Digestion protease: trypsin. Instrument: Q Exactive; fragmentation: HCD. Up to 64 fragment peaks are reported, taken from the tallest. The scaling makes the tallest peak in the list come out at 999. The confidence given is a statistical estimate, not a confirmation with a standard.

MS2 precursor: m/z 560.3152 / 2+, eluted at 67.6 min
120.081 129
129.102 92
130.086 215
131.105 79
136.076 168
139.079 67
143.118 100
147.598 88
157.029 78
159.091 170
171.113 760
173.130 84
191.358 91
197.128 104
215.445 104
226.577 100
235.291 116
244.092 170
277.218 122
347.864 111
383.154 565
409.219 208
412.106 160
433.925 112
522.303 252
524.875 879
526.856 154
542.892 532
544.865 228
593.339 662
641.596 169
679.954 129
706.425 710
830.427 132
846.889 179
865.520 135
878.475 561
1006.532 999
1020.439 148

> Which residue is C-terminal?
R, that is, arginine.

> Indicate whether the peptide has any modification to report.
No.

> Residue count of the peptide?
Number of residues: 11.

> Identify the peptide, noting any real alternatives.
  IGAGDIAIFSR (confidence 90%)

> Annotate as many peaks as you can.
120.08 imm F, 143.12 a2, 171.11 b2, 244.09 int AGD, 409.22 y3, 522.30 y4, 593.34 y5, 706.43 y6, 878.48 y8, 1006.53 y10

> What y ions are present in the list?
y3, y4, y5, y6, y8 and y10.

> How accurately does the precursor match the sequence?
The computed m/z is 560.3115; the error is therefore +6.6 ppm.

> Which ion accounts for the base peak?
That's y10 at m/z 1006.532, in other words the last 10 residues (GAGDIAIFSR), charge 1+.